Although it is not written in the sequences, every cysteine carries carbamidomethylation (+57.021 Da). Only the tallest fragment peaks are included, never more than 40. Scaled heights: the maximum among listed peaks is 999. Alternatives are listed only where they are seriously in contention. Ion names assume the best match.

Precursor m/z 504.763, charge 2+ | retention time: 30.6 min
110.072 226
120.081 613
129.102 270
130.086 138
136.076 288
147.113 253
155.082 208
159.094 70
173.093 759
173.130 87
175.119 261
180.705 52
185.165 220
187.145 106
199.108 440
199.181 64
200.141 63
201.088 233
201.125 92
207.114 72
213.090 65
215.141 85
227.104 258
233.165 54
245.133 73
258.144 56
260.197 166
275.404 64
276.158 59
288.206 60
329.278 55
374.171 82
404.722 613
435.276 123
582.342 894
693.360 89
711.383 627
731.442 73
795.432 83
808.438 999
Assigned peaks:
| m/z | ion |
|---|---|
| 175.119 | y1 |
| 288.206 | y2 |
| 435.276 | y3 |
| 582.342 | y4 |
| 711.383 | y5 |
| 808.438 | y6 |
| 404.722 | y6 2+ |
| 201.088 | b2 |
| 173.093 | a2 |
| 199.108 | internal EP-CO |
| 227.104 | internal EP |
| 374.171 | internal PEF |
| 120.081 | imm F |
Peptide matches: {"AEPEFFIR": "high"}
Modifications: none
Monoisotopic mass: 1007.5076 Da
Backbone bonds with an ion: 6 of 7
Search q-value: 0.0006
Observed mass: 1007.511 Da
Cleavage: one end was not made by the enzyme
Order not fixed by the main ion series: A1-E2

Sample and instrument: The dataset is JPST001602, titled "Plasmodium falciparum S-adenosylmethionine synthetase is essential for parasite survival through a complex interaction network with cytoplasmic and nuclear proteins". Proteolytic enzyme: trypsin. Fragmentation | HCD.